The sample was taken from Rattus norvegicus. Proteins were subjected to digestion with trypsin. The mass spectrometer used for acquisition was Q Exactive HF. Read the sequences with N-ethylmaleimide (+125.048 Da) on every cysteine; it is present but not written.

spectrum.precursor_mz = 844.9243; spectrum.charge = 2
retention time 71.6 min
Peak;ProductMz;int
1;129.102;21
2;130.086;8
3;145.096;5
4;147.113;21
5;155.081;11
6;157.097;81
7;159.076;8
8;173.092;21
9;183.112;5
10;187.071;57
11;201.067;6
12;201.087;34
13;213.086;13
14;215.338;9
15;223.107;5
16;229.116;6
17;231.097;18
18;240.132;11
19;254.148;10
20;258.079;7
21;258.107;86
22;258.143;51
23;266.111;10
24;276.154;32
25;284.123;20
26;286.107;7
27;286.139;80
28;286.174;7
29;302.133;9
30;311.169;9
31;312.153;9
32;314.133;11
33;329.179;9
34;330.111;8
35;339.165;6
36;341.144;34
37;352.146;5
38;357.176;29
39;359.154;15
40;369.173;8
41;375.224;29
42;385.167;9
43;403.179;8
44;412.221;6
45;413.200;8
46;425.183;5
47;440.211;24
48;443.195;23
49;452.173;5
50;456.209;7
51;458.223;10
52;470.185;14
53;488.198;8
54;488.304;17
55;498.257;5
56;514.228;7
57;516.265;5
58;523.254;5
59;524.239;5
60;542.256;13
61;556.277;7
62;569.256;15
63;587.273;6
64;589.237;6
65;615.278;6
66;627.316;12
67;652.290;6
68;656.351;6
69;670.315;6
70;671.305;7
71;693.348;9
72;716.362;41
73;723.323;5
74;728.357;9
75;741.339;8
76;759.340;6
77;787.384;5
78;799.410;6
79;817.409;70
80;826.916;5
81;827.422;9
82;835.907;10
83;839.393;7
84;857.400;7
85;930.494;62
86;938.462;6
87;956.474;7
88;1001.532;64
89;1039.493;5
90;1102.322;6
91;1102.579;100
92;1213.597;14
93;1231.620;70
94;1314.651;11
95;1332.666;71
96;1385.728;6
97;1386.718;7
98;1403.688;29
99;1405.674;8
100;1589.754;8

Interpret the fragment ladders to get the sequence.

For precursor m/z 844.9243 and charge 2+: neutral mass 1687.834 Da.

y ladder from the C-terminus, baseline water + proton = 19.018:
y1 147.113: +128.095 = K
y2 276.154: +129.041 = E
y3 375.224: +99.070 = V
y4 488.304: +113.080 = L/I
y5 716.362: +228.058 = C(+125.05)
y6 817.409: +101.047 = T
y7 930.494: +113.085 = L/I
y8 1001.532: +71.038 = A
y9 1102.579: +101.047 = T
y10 1231.620: +129.041 = E
y11 1332.666: +101.046 = T
y ion 1589.754: +257.088 = a gap that could be E + Q
What remains between the final y ion and the whole peptide (MH+)? 99.09 = V

b ions, from the N-terminus, starting at a proton (1.007):
b ion 157.097: +156.090 = a gap that could be R, or G + V
b ion 286.139: +129.042 = E
b ion 357.176: +71.037 = A
b ion 458.223: +101.047 = T

b 157.097 plus y 1589.754 differs from the neutral mass plus two protons by 57.00 = G

The matched sequence, VGEATETALTCLVEK, has a theoretical mass of 1687.834 Da. The ladders do not distinguish L from I.

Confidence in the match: firm, 99%
Labelled peaks:
1102.579 y9
258.107 int GEA
157.097 b2
286.139 b3
1332.666 y11
817.409 y6
1231.620 y10
1001.532 y8
930.494 y7
187.071 int GE
258.143 a3
716.362 y5
201.087 int EA
276.154 y2
375.224 y3
357.176 b4
440.211 b5-H2O
443.195 int LTC
129.102 a2
147.113 y1
173.092 int AT
284.123 int EAT-H2O
231.097 int TE
488.304 y4
359.154 int GEAT
569.256 b6-H2O
213.086 int TE-H2O
155.081 int AT-H2O
458.223 b5
693.348 y12-H2O++
329.179 a4
302.133 int EAT
330.111 int TC
741.339 b8-H2O
130.086 y1-NH3
1589.754 y14
403.179 int ATET
159.076 int GE-CO
556.277 int LTCL
514.228 int ALTC
286.174 int TAL
339.165 b4-H2O
229.116 int VE
425.183 int LTC-H2O
145.096 int AT-CO